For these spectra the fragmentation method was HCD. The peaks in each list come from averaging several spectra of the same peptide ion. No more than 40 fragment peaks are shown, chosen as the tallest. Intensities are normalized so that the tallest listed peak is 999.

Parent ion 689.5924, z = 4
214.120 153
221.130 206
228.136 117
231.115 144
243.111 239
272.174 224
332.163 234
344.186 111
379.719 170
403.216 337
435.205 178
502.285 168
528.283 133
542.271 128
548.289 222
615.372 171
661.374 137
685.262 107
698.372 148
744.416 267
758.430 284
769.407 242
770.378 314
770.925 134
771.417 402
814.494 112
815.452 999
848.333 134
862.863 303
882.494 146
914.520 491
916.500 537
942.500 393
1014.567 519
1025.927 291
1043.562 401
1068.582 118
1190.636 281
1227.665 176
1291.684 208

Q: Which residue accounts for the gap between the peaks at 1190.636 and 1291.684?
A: Gap: 101.048 | Match: threonine (T) | Residue mass: 101.048

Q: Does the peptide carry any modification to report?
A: Modified: yes (carbamidomethylation on C3 and carbamidomethylation on C6).

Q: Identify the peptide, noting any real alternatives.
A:
  RQC[Carbamidomethyl]LVC[Carbamidomethyl]NERFTTFEVAELVMPR	confident, 99%

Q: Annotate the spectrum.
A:
y2: 272.174
y3: 403.216
y4: 502.285
y5: 615.372
y6: 744.416
y7: 815.452
y8: 914.520
y9: 1043.562
y10: 1190.636
y11: 1291.684

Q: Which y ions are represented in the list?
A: y2, y3, y4, y5, y6, y7, y8, y9, y10 and y11.

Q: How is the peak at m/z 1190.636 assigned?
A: The ion at m/z 1190.636 is y10, corresponding to the last 10 residues (FEVAELVMPR), charge 1+.